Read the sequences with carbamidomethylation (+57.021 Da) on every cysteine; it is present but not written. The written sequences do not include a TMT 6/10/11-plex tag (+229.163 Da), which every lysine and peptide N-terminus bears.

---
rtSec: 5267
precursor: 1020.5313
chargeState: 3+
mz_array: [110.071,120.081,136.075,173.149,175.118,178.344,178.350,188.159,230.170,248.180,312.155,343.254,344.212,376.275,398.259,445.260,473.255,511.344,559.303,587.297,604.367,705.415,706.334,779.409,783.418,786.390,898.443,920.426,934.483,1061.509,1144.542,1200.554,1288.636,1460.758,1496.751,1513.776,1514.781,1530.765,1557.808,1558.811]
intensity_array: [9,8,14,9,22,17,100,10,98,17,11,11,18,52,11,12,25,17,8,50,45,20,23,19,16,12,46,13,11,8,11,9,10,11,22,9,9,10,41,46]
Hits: not identified
Observed mass: 3058.572 Da

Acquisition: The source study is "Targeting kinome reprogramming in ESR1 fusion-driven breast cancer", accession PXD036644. Species listed for the study: Homo sapiens and Mus musculus. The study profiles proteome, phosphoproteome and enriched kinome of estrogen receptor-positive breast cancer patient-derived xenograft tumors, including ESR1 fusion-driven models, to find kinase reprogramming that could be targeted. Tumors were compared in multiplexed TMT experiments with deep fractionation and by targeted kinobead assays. Recorded for this sample: material: patient-derived xenograft tumor; clinical group: ER-positive breast cancer; fraction: 04. Proteins were cut into peptides with trypsin. Data were collected with HCD fragmentation on LTQ Orbitrap.